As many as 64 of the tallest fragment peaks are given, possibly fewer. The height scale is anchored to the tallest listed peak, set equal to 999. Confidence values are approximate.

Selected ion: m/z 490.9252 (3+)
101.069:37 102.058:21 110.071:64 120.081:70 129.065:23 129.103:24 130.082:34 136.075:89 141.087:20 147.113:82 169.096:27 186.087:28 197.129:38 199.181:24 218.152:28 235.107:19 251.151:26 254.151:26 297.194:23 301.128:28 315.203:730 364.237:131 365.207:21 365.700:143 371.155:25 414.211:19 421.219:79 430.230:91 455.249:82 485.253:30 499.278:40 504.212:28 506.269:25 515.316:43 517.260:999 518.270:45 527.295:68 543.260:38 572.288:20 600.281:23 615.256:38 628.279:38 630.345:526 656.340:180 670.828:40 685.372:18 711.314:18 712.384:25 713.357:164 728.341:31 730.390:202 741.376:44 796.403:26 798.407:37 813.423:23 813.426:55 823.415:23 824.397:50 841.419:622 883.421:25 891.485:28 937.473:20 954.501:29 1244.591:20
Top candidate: LLHYEGQISDPAK (99%)
PTMs: none | Theoretical neutral mass: 1469.7514 Da | Mass error: +1.6 ppm | Cleavages seen: 11 of 12 | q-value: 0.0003 | Observed mass: 1469.754 Da | Residues the ladder does not order: none
Ion assignments: 147.113 (y1), 218.152 (y2), 315.203 (y3), 430.230 (y4), 517.260 (y5), 630.345 (y6), 1244.591 (y11), 364.237 (b3), 527.295 (b4), 656.340 (b5), 713.357 (b6), 841.419 (b7), 421.219 (b7(2+)), 954.501 (b8), 129.103 (y1-18), 297.194 (y3-18), 741.376 (y7-17), 798.407 (y8-17), 670.828 (y12-17(2+)), 823.415 (b7-18), 824.397 (b7-17), 937.473 (b8-17), 199.181 (a2), 813.423 (a7), 485.253 (precursor-17(3+)), 169.096 (PA internal), 186.087 (GQ internal), 251.151 (LH internal), 301.128 (HY internal), 371.155 (SDPA internal), 414.211 (LHY internal), 543.260 (LHYE internal), 101.069 (imm Q), 110.071 (imm H), 136.075 (imm Y)

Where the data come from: Taxon: Cucumis melo var. momordica. Phloem sap EVs purified, processed by automated SP3 on carboxylate magnetic beads, trypsin digested; nanoLC C18 60 min gradient on TripleTOF 6600plus, data-dependent acquisition. The sample: material: phloem sap extracellular vesicles. The digest was prepared with trypsin. Instrument: TripleTOF 5600.